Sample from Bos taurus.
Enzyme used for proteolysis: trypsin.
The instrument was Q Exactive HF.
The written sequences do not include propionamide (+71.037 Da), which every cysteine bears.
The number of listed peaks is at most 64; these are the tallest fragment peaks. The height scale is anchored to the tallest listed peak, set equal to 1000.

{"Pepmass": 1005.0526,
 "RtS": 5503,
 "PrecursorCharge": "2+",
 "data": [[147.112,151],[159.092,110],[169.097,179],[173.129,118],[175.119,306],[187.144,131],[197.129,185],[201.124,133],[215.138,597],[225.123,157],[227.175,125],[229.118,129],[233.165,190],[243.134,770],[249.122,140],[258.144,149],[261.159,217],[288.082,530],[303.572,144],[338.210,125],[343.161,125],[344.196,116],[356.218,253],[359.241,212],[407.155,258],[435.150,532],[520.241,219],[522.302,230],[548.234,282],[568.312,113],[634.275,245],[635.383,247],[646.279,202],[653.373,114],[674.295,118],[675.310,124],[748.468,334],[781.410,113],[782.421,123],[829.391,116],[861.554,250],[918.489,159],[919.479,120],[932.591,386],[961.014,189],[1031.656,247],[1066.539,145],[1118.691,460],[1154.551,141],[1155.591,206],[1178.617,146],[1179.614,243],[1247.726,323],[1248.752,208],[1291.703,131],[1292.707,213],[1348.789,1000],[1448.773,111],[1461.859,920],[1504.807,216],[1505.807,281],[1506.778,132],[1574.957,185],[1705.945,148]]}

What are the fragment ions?
y1 +R: 175.12
y3 +LA: 359.24
y4 +Y: 522.30
y5 +L: 635.38
y6 +L: 748.47
y7 +I: 861.55
y8 +A: 932.59
y9 +V: 1031.66
y10 +S: 1118.69
y11 +E: 1247.73
y12 +T: 1348.79
y13 +L: 1461.86
y14 +I: 1574.96
b3 +DGD: 288.08
b4 +F: 435.15
b5 +I: 548.23
a4: 407.16
a5: 520.24
int(LT-CO): 187.14
int(LT-H2O): 197.13
int(LT): 215.14
int(IL): 227.18
int(FI-CO): 233.17
int(SVA): 258.14
int(FI): 261.16

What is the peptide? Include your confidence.
  DGDFILTESVAILLYLAR	confident, 99%
Likely co-fragmented peptide: ELLFTVDSSVSQSIGGVILFHETLYQK [z=3] - y1 147.11, b2 243.13, b3 356.22, y6 781.41, y9 1178.62, y10 1291.70, y13 1504.81